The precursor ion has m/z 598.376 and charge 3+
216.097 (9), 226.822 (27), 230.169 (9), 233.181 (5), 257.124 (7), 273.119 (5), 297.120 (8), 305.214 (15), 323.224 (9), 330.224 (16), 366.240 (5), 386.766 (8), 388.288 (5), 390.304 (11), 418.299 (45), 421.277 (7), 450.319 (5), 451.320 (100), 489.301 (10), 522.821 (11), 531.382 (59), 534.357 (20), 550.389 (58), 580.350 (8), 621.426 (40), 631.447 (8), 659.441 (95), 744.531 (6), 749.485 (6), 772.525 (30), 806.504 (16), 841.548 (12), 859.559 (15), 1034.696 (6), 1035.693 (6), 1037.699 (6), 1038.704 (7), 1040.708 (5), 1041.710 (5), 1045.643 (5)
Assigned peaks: y1+ +K(tmtpro) = 451.320, y2+ +V = 550.389, y3+ +A = 621.426, y4+ +Q = 749.485, y5+ +G = 806.504, b1+ +(tmtpro)-L = 418.299, b2+ +L = 531.382, b3+ +Q = 659.441, b4+ +L = 772.525, b5+ +S = 859.559, b5-H2O+ = 841.548, a1+ = 390.304, a3+ = 631.447, a4+ = 744.531, internal-SQ = 216.097, internal-GQA = 257.124, internal-SQG = 273.119, tag ion = 305.214
Putative peptide: (tmtpro)-LLQLSQGQAVK(tmtpro) 99%
Modifications: a TMTpro tag on the N-terminus and a TMTpro tag on K11 | Molecular formula: C68[13C]14H143N17[15N]4O22 | Calculated mass: 1792.1068 Da | Backbone bonds with an ion: 10 of 10 | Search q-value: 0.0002 | Precursor neutral mass: 1792.106 Da | Residues whose order the peaks leave open: none

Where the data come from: The protease used was trypsin. Acquisition was done on Orbitrap Fusion Lumos.